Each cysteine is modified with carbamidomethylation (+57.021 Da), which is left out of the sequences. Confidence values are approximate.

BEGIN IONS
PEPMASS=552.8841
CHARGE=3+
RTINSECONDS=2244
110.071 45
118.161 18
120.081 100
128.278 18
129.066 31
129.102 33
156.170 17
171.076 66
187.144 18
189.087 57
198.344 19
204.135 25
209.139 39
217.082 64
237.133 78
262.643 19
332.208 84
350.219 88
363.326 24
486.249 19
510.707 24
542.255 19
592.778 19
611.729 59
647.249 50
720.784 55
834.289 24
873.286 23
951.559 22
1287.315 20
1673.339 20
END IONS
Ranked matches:
  TDFASDSHNCGTCGK [90%]
Modifications: only the fixed ones | Molecular formula: C64H97N21O27S2 | Source protein: Uncharacterized protein (LOC112283023, A0A2K1KIU1) | Position in protein: 338-352 | Organism: Physcomitrium patens | Measured neutral mass: 1655.630 Da | Stretches of unproven order: T1-D2, F3-A4, S5-D6, S7-T12, G14-K15
Annotation:
110.071: immonium H
120.081: immonium F
129.102: y1-H2O
189.087: a2
204.135: y2
217.082: b2
510.707: y9²⁺
611.729: y11²⁺
647.249: b12²⁺
720.784: y13²⁺

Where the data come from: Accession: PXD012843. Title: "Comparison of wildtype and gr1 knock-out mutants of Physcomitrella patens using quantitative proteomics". Sample origin: Physcomitrium patens. Conditions of this sample: material: protonema; treatment: high light; time: 1 h; mixed genotypes: wild type background (plastid roGFP2 sensor line) and gr1 knockout. The digestion used trypsin. Instrument: Q Exactive, HCD.